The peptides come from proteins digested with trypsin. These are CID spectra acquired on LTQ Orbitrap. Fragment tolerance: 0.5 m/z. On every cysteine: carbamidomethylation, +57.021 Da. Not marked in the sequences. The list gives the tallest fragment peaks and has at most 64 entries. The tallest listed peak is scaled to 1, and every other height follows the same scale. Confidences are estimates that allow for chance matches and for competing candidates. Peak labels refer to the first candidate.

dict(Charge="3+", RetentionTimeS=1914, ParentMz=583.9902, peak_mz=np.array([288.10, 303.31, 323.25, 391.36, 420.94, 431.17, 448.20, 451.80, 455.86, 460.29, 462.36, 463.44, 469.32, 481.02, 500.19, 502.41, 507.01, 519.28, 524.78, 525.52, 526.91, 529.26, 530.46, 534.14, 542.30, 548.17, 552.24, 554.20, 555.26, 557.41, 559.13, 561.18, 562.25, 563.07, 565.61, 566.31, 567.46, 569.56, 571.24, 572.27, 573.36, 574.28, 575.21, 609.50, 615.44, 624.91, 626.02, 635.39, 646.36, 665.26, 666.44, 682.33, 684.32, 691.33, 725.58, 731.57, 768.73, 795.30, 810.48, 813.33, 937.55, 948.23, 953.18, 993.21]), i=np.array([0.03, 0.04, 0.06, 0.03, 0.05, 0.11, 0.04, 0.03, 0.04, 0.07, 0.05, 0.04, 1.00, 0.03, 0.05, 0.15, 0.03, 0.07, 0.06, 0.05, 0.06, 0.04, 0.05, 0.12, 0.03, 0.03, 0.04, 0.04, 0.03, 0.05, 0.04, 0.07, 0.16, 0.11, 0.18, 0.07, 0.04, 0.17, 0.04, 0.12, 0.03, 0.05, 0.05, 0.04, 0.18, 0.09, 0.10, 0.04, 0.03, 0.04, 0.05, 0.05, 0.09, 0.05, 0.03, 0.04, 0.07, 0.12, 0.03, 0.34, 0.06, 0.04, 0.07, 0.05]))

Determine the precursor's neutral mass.
The neutral mass is 1748.949 Da, from (m/z − 1.00728) × 3.

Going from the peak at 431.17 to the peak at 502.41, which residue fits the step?
The difference is 71.24, which corresponds to alanine (A), residue mass 71.04.

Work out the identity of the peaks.
431.17 -> y3; 502.41 -> y4; 615.44 -> y5; 937.55 -> y8; 469.32 -> y8(2+); 534.14 -> y9(2+); 569.56 -> y10(2+); 626.02 -> y11(2+); 500.19 -> b5; 684.32 -> b7; 813.33 -> b8; 624.91 -> b12(2+)

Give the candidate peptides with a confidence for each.
1) TVGELLAEPPQIAQQR	very strong, 99%